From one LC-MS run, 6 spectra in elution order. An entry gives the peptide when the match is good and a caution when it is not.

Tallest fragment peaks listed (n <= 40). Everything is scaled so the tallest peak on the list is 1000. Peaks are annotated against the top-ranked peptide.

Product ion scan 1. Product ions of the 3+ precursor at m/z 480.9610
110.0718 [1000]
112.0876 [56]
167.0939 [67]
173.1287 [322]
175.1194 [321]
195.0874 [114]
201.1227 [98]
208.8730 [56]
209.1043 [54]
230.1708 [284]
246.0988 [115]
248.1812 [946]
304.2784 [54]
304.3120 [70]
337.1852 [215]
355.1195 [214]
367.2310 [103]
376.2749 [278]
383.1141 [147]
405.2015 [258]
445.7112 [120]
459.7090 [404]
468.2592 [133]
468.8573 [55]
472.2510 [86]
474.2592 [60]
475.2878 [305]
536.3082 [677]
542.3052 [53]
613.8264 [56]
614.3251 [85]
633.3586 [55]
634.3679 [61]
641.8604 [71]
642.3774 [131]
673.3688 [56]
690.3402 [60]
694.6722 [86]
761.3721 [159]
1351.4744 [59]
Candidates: no peptide assigned

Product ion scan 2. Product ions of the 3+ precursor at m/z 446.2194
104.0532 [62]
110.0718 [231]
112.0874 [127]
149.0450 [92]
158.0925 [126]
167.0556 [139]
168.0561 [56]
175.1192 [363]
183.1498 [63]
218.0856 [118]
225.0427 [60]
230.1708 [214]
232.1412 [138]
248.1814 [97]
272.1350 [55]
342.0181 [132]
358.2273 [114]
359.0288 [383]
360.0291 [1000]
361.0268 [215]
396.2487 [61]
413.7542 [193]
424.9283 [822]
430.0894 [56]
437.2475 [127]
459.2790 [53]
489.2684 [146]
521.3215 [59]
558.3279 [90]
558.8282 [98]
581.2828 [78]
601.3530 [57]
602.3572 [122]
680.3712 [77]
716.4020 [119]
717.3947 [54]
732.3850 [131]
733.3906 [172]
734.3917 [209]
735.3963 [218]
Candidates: no reliable match

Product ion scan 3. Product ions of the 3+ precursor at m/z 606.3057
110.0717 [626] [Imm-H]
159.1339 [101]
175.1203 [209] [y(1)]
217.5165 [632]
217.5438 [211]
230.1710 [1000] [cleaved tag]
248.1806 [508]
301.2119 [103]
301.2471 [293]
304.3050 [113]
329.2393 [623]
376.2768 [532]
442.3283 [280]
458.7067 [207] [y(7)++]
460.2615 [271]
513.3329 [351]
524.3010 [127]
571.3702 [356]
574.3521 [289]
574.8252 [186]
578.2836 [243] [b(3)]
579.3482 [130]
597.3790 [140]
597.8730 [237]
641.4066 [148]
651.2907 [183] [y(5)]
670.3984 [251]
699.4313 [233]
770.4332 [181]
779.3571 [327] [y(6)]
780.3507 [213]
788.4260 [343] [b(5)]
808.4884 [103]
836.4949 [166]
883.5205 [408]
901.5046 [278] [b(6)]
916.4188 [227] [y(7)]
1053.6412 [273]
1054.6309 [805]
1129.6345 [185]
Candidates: {"(+229.16)-C(+57.02)STPLLHQQC(+57.02)TSR": "moderate"}

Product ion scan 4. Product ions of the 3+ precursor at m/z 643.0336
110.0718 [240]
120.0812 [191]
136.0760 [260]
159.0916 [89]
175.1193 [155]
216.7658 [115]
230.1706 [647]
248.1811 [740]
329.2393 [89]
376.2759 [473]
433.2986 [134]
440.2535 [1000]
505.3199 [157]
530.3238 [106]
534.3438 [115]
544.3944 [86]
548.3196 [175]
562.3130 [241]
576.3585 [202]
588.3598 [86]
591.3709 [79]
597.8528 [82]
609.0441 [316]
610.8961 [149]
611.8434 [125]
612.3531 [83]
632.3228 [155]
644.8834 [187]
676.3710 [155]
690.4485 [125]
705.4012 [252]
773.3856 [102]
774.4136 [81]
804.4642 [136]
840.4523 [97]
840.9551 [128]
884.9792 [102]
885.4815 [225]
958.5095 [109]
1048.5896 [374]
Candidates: no confident match

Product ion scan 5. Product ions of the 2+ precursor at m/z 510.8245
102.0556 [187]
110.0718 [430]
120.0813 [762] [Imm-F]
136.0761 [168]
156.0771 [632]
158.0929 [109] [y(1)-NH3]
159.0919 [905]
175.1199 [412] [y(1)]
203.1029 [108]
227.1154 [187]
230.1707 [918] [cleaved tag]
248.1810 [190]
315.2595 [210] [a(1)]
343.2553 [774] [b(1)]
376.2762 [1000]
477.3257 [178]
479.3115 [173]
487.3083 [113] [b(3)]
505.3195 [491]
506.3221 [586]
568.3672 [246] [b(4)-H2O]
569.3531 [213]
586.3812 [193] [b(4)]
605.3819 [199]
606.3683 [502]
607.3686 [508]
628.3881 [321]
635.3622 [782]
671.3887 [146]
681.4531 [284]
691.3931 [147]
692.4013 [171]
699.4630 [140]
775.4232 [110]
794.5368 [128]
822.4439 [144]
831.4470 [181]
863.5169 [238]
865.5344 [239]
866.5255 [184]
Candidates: {"(+229.16)-IGSVFLR": "low", "(+229.16)-VAVSLFR": "very low"}
The evidence is split between these peptides.

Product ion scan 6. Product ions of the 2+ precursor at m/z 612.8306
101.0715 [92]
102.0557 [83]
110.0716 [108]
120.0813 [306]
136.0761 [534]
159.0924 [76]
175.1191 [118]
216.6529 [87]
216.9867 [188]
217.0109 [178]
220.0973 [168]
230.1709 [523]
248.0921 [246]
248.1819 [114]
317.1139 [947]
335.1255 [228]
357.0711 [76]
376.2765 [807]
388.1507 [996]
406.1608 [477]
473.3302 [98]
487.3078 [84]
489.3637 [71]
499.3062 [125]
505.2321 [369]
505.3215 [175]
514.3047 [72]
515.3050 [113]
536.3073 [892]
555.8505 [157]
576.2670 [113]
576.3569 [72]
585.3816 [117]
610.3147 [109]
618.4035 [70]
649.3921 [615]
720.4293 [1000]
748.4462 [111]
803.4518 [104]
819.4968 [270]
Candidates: no peptide assigned

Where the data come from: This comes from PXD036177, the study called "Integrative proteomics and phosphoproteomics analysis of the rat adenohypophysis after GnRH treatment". Organism(s): Rattus norvegicus. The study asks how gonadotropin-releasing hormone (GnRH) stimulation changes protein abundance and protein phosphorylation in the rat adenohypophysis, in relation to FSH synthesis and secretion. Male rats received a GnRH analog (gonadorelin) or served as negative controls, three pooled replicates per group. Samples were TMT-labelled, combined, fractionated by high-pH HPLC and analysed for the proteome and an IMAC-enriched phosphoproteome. The sample: material: adenohypophysis; multiplexed conditions: negative control and GnRH (gonadorelin) treated. Protein cleavage by trypsin. The instrument in this experiment was Q Exactive HF; ions were fragmented by HCD.